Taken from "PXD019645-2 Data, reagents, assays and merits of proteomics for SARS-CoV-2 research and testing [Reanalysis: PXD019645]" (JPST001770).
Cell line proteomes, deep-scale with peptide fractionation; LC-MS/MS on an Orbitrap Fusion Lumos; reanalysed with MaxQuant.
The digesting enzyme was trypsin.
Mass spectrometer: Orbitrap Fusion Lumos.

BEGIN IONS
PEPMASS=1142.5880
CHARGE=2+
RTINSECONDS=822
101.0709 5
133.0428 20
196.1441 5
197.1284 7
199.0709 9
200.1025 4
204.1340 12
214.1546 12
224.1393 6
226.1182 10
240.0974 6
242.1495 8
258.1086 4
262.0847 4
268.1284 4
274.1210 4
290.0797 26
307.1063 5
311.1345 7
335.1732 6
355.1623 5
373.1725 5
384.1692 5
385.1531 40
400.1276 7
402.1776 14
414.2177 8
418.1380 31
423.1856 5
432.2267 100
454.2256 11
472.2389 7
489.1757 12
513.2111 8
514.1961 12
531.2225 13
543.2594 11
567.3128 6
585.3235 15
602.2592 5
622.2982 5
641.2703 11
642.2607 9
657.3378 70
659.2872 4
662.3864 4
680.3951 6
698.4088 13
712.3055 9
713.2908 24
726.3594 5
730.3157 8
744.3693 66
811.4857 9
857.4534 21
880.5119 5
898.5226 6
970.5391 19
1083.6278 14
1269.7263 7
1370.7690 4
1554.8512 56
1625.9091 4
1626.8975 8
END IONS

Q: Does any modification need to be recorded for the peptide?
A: Yes, it is modified: carbamidomethylation on C3.

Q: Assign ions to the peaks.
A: 101.0709 is a1, 133.0428 is imm(C(cam)), 200.1025 is internal QA, 204.1340 is y2, 214.1546 is a2, 224.1393 is b2-H2O, 226.1182 is internal PQ, 240.0974 is internal EQ-H2O, 242.1495 is b2, 258.1086 is internal EQ, 262.0847 is internal C[+57.0215]E-CO, 274.1210 is internal LC[+57.0215], 290.0797 is internal C[+57.0215]E, 335.1732 is y3, 373.1725 is internal PSTS, 384.1692 is b3-H2O, 385.1531 is b3-NH3, 400.1276 is internal C[+57.0215]EQ-H2O, 402.1776 is b3, 414.2177 is y4-H2O, 418.1380 is internal C[+57.0215]EQ, 432.2267 is y4, 472.2389 is internal PSTSV, 489.1757 is internal C[+57.0215]EQA, 513.2111 is b4-H2O, 514.1961 is b4-NH3, 531.2225 is b4, 543.2594 is y5-NH3, 585.3235 is internal PSTSVL, 641.2703 is b5-H2O, 642.2607 is b5-NH3, 657.3378 is y6, 659.2872 is b5, 712.3055 is b6-H2O, 713.2908 is b6-NH3, 726.3594 is y7-H2O, 730.3157 is b6, 744.3693 is y7, 857.4534 is y8, 970.5391 is y9, 1083.6278 is y10, 1269.7263 is y12, 1370.7690 is y13, 1554.8512 is y15

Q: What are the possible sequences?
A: {"QLC[+57.0215]EQAPSTSVLLLSPQPMGK": 0.99}